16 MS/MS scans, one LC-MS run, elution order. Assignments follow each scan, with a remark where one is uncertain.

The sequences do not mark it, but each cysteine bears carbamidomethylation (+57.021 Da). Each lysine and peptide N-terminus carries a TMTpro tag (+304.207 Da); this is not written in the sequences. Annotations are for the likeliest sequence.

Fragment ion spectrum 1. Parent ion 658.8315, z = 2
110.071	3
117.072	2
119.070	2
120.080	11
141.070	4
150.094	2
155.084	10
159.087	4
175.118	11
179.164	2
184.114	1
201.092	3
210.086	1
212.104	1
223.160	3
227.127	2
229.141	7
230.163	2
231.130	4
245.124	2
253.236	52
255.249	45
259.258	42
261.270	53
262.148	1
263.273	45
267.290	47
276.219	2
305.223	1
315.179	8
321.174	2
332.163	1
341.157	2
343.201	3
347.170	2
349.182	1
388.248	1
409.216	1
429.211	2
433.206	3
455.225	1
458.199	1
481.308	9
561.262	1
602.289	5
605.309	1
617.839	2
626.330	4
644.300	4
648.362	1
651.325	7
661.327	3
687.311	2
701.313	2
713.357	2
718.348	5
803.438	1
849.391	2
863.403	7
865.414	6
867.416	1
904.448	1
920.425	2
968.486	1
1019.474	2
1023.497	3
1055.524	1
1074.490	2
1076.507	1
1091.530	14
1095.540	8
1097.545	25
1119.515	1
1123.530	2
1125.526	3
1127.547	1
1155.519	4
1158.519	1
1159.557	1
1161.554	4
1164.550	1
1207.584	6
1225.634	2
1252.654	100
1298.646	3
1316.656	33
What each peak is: 175.12 (y1), 262.15 (y2), 349.18 (y3), 661.33 (y7), 718.35 (y8), 865.41 (y9), 433.21 (y9²⁺), 713.36 (b4), 968.49 (b7), 1055.52 (b8), 245.12 (y2-NH3), 332.16 (y3-NH3), 644.30 (y7-NH3), 701.31 (y8-NH3), 803.44 (b6-CH4SO), 1316.66 (prec), 120.08 (imm. F)
Ranking:
1) M[Oxidation]FGGPGTSSR - good, 85%

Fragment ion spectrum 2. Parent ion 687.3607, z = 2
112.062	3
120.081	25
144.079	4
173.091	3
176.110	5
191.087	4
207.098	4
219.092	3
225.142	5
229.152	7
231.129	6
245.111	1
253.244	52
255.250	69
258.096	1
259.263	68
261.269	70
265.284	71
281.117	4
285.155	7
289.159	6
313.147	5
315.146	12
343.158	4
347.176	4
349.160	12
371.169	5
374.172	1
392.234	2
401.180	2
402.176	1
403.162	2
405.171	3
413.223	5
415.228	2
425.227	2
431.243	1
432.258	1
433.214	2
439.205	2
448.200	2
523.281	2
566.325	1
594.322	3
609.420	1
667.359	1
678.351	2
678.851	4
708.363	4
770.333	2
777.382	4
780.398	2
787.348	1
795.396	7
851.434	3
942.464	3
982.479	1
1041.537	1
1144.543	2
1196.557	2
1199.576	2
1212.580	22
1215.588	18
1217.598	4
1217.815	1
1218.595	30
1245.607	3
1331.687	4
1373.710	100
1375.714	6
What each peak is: 432.26 (y4), 780.40 (y7), 851.43 (y8), 982.48 (y9), 523.28 (b2), 594.32 (b3), 708.36 (b4), 795.40 (b5), 942.46 (b6), 1041.54 (b7), 415.23 (y4-NH3), 777.38 (b5-H2O), 566.33 (a3), 678.35 (prec-H2O²⁺), 678.85 (prec-NH3²⁺), 1373.71 (prec), 120.08 (imm. F)
Ranking:
1) SMANSFVGTR - good, 90%

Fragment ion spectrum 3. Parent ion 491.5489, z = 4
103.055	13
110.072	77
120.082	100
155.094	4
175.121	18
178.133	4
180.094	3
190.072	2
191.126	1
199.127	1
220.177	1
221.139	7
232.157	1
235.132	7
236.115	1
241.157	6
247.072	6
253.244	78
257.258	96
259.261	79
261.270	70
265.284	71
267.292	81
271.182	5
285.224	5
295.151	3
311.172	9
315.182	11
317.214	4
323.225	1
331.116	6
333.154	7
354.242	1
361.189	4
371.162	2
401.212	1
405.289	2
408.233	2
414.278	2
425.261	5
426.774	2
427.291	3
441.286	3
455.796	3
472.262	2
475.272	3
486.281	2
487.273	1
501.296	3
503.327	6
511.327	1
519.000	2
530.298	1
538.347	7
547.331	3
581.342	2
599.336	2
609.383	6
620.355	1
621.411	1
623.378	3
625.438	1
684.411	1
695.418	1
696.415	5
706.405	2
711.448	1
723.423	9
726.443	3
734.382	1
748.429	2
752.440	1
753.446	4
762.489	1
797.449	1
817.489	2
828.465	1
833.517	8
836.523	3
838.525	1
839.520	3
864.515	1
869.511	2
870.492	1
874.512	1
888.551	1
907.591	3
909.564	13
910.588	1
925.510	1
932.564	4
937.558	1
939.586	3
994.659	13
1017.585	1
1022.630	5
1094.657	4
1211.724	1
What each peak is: 175.12 (y1), 425.26 (y3), 538.35 (y4), 609.38 (y5), 723.42 (y6), 870.49 (y7), 426.77 (b2²⁺), 909.56 (b3), 295.15 (y2-NH3), 408.23 (y3-NH3), 706.41 (y6-NH3), 817.49 (b10-H2O²⁺), 333.15 (internal AFN), 110.07 (imm. H), 120.08 (imm. F)
Ranking:
1) KDGLAFNALIHR - firm, 99%

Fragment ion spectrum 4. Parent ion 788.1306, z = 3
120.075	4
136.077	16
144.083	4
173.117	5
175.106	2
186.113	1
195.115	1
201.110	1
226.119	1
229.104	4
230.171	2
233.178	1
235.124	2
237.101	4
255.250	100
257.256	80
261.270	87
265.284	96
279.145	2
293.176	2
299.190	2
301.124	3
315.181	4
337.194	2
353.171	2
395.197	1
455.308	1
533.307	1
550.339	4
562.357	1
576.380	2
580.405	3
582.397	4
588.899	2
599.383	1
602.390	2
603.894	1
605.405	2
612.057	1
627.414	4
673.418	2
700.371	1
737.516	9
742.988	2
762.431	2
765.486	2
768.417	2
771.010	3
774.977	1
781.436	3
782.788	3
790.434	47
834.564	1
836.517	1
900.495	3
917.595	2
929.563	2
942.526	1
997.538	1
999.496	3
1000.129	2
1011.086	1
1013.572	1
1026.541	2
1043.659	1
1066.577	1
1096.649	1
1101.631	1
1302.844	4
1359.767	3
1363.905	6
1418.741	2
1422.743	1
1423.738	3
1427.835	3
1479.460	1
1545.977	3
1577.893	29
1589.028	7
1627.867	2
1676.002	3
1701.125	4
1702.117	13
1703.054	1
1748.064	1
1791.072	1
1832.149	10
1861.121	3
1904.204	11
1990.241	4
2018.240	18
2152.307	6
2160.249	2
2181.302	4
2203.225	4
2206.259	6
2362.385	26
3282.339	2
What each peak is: 737.52 (b1), 834.56 (b2), 1363.91 (b4), 1589.03 (b6), 1702.12 (b7), 1904.20 (b9), 2018.24 (b10), 2181.30 (b11), 1990.24 (a10), 2362.39 (prec), 136.08 (imm. Y)
Ranking:
1) KPPKPQLMANYY - tentative, 55%

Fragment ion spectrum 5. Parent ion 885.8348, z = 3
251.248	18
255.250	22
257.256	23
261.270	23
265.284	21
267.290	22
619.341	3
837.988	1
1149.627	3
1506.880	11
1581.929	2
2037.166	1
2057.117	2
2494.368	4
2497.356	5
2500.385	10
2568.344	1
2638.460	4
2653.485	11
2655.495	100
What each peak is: 1149.63 (y7), 1581.93 (y8), 2037.17 (y13), 619.34 (b3), 1506.88 (b9), 837.99 (b11²⁺), 2655.50 (prec)
Ranking:
1) ANEPSSALKPAGYYFK - good, 90%

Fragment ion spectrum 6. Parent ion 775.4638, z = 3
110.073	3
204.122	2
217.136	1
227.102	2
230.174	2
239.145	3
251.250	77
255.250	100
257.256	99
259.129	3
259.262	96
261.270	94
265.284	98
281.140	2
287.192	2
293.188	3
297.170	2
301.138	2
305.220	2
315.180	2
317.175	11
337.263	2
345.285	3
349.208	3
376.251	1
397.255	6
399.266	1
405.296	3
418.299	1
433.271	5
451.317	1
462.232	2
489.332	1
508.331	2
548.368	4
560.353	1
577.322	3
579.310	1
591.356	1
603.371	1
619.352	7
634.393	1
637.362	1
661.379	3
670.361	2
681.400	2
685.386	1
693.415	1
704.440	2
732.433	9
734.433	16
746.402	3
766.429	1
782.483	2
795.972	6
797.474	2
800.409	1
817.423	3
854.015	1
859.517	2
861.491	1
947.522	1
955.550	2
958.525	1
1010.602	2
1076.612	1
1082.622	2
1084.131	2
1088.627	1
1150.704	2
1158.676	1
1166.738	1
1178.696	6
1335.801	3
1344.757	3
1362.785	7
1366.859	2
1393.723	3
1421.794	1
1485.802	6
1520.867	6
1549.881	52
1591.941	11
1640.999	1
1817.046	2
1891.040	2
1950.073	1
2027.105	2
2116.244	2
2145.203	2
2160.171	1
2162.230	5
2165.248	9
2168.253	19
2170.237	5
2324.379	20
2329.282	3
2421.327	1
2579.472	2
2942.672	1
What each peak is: 451.32 (y1), 734.43 (y4), 1166.74 (y5), 634.39 (y6²⁺), 1366.86 (y7), 433.27 (b1), 619.35 (b2), 732.43 (b3), 958.53 (b5), 795.97 (b8²⁺), 1817.05 (b10), 591.36 (a2), 704.44 (a3), 2324.38 (prec)
Ranking:
1) QWLPEVTKPEGK - good, 90%

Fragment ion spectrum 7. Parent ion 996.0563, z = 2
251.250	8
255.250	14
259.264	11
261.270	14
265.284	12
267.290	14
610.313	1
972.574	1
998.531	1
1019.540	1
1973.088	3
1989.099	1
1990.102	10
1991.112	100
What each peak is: 972.57 (y6), 610.31 (b3), 1019.54 (b7), 1991.11 (prec)
Ranking:
1) SMSPAQLGSTIYK - tentative, 60%

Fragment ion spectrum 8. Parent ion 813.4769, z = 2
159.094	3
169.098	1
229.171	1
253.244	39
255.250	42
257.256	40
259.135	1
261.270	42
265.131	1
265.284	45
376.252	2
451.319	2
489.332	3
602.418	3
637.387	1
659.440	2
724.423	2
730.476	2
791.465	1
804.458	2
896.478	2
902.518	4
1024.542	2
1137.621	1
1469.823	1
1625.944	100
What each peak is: 451.32 (y1), 637.39 (y2), 724.42 (y3), 896.48 (y5), 1024.54 (y7), 1137.62 (y8), 376.25 (b1), 489.33 (b2), 602.42 (b3), 659.44 (b4), 730.48 (b5), 902.52 (b7), 1625.94 (prec), 159.09 (imm. W)
Ranking:
1) ALLGAGDSWK - good, 90%

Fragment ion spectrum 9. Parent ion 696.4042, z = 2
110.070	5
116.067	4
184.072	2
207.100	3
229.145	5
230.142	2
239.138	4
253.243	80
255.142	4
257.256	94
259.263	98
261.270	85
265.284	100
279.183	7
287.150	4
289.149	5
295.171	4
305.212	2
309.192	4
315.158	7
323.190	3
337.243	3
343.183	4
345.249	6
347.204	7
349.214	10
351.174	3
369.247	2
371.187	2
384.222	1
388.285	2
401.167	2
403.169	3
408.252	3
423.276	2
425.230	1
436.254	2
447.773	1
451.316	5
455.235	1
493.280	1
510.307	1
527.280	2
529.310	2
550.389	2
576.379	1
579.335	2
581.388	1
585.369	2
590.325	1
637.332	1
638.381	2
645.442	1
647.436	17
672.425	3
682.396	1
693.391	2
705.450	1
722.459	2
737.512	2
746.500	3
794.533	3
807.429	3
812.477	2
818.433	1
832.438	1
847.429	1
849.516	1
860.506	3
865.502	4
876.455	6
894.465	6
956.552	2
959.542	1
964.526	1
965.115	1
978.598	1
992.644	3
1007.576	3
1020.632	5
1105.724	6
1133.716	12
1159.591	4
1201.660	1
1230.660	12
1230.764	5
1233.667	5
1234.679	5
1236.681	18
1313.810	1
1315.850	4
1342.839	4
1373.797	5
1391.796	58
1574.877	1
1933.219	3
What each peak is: 585.37 (y5), 956.55 (y9), 436.25 (b1), 493.28 (b2), 693.39 (b4), 807.43 (b5), 894.47 (b6), 255.14 (y2-NH3), 876.46 (b6-H2O), 1391.80 (prec), 305.21 (cleaved tag)
Ranking:
1) MGSINSILPR - tentative, 55%

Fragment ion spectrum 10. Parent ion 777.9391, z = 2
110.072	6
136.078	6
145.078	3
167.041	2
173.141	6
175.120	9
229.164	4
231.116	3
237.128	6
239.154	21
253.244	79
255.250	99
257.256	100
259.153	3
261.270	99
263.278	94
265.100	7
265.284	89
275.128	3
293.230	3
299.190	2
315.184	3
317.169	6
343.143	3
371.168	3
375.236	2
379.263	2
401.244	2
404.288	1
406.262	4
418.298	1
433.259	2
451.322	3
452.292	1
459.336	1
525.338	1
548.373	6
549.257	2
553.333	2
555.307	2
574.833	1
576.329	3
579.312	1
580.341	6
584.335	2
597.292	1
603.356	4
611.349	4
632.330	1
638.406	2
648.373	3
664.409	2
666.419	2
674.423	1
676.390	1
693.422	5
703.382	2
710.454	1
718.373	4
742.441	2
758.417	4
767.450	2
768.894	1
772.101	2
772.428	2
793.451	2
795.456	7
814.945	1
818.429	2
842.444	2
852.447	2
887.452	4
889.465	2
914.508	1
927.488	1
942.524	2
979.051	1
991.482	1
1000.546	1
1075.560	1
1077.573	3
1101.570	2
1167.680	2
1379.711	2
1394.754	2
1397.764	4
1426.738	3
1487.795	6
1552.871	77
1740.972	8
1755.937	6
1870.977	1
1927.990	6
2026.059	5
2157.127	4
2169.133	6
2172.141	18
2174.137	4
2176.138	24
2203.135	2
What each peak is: 451.32 (y1), 611.35 (y2), 758.42 (y3), 887.45 (y4), 1000.55 (y5), 406.26 (b1), 553.33 (b2), 666.42 (b3), 795.46 (b4), 942.52 (b5), 525.34 (a2), 1552.87 (prec)
Ranking:
1) TFLEFCK selected as M+2 - fair, 75%

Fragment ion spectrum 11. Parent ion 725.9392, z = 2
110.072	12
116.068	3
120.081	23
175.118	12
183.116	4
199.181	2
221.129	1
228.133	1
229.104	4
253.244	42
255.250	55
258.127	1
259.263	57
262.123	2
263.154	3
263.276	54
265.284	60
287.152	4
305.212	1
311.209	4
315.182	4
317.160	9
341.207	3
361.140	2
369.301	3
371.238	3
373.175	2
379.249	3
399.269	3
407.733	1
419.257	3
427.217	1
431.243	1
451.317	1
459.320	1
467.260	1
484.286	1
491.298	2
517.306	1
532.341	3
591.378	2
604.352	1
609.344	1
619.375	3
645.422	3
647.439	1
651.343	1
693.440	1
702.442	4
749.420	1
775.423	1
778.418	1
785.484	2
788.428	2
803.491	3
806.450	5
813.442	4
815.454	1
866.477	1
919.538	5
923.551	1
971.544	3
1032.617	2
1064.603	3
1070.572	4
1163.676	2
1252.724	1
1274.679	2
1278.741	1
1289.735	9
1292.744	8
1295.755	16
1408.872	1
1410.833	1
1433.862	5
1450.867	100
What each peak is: 175.12 (y1), 749.42 (y6), 806.45 (y7), 919.54 (y8), 1032.62 (y9), 419.26 (b1), 532.34 (b2), 645.42 (b3), 702.44 (b4), 803.49 (b5), 1064.60 (b7), 1163.68 (b8), 484.29 (y4-NH3), 788.43 (y7-H2O), 785.48 (b5-H2O), 1450.87 (prec), 120.08 (imm. F), 305.21 (cleaved tag)
Ranking:
1) NLLGTFNVIR - good, 90%

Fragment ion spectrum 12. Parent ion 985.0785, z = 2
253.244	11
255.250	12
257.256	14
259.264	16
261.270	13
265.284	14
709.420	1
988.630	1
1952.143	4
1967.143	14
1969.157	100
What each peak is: 988.63 (y6), 709.42 (b4), 1969.16 (prec)
Ranking:
1) ASVFGNTPLDVIK - tentative, 60%

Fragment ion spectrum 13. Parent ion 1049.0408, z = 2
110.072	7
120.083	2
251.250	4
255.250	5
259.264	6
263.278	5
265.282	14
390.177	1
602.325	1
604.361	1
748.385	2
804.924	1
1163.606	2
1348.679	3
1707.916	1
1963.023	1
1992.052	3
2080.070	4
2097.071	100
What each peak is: 390.18 (y3), 602.33 (y5), 604.36 (b3), 1163.61 (b8), 1348.68 (b10), 1707.92 (b13), 1992.05 (b15), 2097.07 (prec), 110.07 (imm. H), 120.08 (imm. F)
Ranking:
1) LADQCTGLQGFLVFHS - good, 90%

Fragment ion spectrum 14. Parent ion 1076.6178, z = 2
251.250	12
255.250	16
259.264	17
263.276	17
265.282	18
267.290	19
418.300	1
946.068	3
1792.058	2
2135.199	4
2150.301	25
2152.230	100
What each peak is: 418.30 (b1), 1792.06 (b10), 946.07 (b11²⁺), 2152.23 (prec)
Ranking:
1) IQLINNMLDKVNE - fair, 80%

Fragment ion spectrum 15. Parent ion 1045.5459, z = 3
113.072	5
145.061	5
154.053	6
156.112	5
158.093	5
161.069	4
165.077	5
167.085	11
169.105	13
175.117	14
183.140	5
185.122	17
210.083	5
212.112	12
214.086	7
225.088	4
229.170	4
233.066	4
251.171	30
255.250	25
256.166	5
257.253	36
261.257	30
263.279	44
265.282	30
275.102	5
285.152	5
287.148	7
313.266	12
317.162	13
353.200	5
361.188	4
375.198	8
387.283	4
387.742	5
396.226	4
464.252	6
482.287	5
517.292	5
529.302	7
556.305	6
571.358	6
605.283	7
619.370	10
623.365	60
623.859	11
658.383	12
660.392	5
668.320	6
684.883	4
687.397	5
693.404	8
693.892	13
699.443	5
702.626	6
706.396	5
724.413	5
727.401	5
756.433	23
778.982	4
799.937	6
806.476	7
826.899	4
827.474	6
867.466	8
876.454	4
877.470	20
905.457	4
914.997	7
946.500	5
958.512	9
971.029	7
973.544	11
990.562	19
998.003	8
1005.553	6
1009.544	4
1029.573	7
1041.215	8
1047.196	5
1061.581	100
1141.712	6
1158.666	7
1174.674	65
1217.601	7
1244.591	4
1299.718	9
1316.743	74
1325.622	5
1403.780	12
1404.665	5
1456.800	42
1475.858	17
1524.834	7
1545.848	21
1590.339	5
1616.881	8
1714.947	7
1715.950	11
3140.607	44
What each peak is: 175.12 (y1), 571.36 (y5), 756.43 (y7), 827.47 (y8), 958.51 (y9), 619.37 (b3), 706.40 (b4), 877.47 (b6), 990.56 (b7), 1061.58 (b8), 1174.67 (b9), 1316.74 (b11), 1403.78 (b12), 1545.85 (b14), 1616.88 (b15), 1715.95 (b16), 158.09 (y1-NH3), 973.54 (b7-NH3), 1299.72 (b11-NH3), 1456.80 (b13-H2O), 256.17 (internal ALA), 285.15 (internal GNL)
Ranking:
1) SVQSGNLALAASAAAVDAGM[Oxidation]AMAGQSPVLR - good, 95%
2) SVQSGNLALAASAAAVDAGMAM[Oxidation]AGQSPVLR - speculative, 5%

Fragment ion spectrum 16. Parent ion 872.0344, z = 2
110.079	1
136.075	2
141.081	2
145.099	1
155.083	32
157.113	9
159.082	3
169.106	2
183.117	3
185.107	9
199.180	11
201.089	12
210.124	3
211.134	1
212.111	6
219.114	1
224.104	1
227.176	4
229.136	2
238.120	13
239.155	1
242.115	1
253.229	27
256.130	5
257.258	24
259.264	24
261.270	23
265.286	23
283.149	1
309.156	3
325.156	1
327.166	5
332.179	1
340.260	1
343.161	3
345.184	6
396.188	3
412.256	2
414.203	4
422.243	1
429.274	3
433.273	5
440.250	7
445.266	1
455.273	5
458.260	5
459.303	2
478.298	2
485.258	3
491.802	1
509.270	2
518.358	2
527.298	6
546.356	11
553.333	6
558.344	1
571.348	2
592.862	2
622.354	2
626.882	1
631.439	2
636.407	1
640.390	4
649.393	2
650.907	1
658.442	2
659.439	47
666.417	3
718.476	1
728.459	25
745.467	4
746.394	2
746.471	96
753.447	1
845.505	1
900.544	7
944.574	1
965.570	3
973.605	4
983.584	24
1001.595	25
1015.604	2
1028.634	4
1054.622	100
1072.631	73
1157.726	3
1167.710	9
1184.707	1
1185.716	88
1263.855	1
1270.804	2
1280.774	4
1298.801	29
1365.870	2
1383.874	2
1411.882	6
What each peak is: 332.18 (y3), 445.27 (y4), 558.34 (y5), 433.27 (b1), 546.36 (b2), 659.44 (b3), 746.47 (b4), 900.54 (b6), 1001.60 (b7), 1072.63 (b8), 1185.72 (b9), 1298.80 (b10), 1411.88 (b11), 201.09 (y2-H2O), 728.46 (b4-H2O), 983.58 (b7-H2O), 1054.62 (b8-H2O), 1167.71 (b9-H2O), 1280.77 (b10-H2O), 518.36 (a2), 631.44 (a3), 718.48 (a4), 973.61 (a7), 1157.73 (a9), 1270.80 (a10), 155.08 (internal PG), 199.18 (internal LL-CO), 224.10 (internal SPG-H2O), 227.18 (internal LL), 238.12 (internal PGT-H2O), 242.12 (internal SPG), 256.13 (internal PGT), 327.17 (internal PGTA), 340.26 (internal LIL), 343.16 (internal SPGT), 440.25 (internal PGTAL), 553.33 (internal PGTALI)
Ranking:
1) QLLSPGTALILLEA - firm, 99%

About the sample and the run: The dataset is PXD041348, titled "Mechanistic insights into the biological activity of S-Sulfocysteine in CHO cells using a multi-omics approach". The analysed material came from Cricetulus griseus. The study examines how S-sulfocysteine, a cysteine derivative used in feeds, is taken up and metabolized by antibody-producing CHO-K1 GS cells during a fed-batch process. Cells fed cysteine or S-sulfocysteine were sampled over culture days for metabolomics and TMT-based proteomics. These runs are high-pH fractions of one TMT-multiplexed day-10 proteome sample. For digestion, trypsin was used. Instrument used: timsTOF Pro.